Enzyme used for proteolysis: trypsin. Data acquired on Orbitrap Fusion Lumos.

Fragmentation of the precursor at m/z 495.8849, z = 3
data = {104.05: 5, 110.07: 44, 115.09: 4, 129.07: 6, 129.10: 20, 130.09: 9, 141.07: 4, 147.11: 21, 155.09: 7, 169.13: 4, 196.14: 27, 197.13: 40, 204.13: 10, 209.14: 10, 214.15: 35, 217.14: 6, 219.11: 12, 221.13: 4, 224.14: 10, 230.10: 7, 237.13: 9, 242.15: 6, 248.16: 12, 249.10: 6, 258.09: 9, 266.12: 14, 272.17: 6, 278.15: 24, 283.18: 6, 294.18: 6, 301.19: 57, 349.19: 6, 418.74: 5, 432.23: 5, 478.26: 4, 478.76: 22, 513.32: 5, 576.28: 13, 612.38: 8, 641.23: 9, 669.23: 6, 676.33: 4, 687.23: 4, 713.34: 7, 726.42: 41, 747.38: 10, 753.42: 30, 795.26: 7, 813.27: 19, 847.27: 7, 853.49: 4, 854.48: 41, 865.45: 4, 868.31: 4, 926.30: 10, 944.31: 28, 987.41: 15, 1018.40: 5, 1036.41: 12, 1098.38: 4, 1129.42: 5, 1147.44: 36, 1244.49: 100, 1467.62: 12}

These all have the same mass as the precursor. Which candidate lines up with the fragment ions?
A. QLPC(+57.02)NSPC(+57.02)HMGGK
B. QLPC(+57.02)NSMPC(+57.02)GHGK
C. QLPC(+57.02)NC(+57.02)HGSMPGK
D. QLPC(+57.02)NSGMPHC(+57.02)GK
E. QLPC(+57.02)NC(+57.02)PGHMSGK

C; QLPC(+57.02)NC(+57.02)HGSMPGK. Matched b and y ions: 6 for A, 6 for B, 10 for C, 6 for D and 7 for E.

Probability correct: 99%
Assigned peaks:
104.05: immonium M
110.07: immonium H
129.10: y1-H2O
130.09: y1-NH3
147.11: y1
204.13: y2
214.15: a2
224.14: b2-H2O
230.10: int(PC(+57.02)-CO)
242.15: b2
258.09: int(PC(+57.02))
283.18: y3-H2O
301.19: y3
432.23: y4
576.28: y6
669.23: int(PC(+57.02)NC(+57.02)H)
713.34: y7
987.41: y9
1036.41: b9-H2O
1129.42: y10-H2O
1147.44: y10
1244.49: y11
Further peaks fit a co-eluting peptide: HQNVQLPR (2+, m/z 496.28): b2 266.12, y2 272.17, y4 513.32, y5 612.38, y6 726.42, y7 854.48